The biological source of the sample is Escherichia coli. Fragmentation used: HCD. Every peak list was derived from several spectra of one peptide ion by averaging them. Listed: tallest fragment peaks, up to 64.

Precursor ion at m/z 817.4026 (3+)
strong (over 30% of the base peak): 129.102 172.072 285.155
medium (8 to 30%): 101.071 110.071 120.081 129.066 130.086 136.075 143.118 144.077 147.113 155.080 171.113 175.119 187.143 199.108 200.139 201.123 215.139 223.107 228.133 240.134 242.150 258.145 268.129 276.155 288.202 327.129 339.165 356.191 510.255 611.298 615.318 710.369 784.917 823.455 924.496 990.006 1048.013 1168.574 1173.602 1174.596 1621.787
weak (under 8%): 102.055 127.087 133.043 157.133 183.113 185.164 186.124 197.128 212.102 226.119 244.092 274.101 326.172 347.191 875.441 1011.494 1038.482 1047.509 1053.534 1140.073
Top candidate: QLAD(+43.99)GTAKPEVQDETLVTYAEK
Conf.: near certain, 99%
Molecular formula: C105H168N26O41; Theoretical neutral mass: 2449.1860 Da; Explained intensity: 38%; Backbone bonds with an ion: 14 of 21; From protein: Methionyl-tRNA formyltransferase (fmt, P23882); Residues: 186-207; Protein's organism: Escherichia coli; Order not shown by the fragments: Q1-L2, A3-D4, G5-A7, P9-Q12
Labelled peaks: 147.113 is y1, 276.155 is y2, 347.191 is y3, 510.255 is y4, 611.298 is y5, 710.369 is y6, 823.455 is y7, 924.496 is y8, 1053.534 is y9, 1168.574 is y10, 1621.787 is y14, 875.441 is y15(2+), 990.006 is y18(2+), 242.150 is b2, 129.102 is y1-H2O, 130.086 is y1-NH3, 258.145 is y2-H2O, 1038.482 is b10-NH3, 101.071 is a1, 326.172 is int. PEV, 102.055 is Imm-E, 136.075 is Imm-Y